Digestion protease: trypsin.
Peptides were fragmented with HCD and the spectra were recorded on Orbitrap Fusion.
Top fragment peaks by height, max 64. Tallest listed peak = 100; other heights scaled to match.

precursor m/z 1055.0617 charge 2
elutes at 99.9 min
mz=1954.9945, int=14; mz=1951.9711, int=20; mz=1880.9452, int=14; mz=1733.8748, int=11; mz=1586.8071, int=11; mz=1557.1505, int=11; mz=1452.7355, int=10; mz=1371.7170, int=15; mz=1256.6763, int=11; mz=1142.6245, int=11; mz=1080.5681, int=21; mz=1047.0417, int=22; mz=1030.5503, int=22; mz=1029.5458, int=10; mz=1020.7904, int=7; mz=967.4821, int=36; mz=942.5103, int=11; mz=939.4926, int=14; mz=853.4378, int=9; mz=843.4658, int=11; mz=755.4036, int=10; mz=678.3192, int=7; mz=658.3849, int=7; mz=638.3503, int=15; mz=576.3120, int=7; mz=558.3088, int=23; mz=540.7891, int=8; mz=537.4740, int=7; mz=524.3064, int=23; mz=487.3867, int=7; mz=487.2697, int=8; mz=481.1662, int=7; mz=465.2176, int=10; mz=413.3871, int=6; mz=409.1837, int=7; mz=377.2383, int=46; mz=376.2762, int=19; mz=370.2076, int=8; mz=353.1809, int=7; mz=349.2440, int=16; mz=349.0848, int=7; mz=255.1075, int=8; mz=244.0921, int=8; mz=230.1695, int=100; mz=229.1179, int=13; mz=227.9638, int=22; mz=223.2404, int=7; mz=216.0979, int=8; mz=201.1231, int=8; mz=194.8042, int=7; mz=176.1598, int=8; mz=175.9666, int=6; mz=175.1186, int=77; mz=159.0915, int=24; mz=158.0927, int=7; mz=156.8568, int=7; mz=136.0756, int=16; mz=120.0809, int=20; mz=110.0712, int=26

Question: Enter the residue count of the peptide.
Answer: Residue count: 16.

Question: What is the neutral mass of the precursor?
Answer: 2108.109 Da, the result of (m/z minus 1.00728) times 2.

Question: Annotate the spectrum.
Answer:
* 120.0809 = imm. F
* 158.0927 = y1-NH3
* 159.0915 = imm. W
* 175.1186 = y1
* 230.1695 = tag ion
* 349.2440 = a1
* 370.2076 = internal ANLA
* 377.2383 = b1
* 524.3064 = b2
* 638.3503 = b3
* 658.3849 = y6
* 755.4036 = y7-NH3
* 843.4658 = y8
* 853.4378 = b5
* 939.4926 = a6
* 967.4821 = b6
* 1029.5458 = y9
* 1080.5681 = b7
* 1142.6245 = y10
* 1256.6763 = y11

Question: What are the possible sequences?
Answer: [+229.1629]-FFNTNNIWANLAAIDR, probability 0.99

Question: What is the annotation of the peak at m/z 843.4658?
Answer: m/z 843.4658: y8, the last 8 residues (ANLAAIDR), charge 1+.

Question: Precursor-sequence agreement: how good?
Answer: The theoretical value, m/z 1055.0576, yields a relative error of +3.9 ppm.

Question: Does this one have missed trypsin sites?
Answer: Missed cleavages: none.

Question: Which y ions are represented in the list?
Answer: y1, y6, y8, y9, y10 and y11.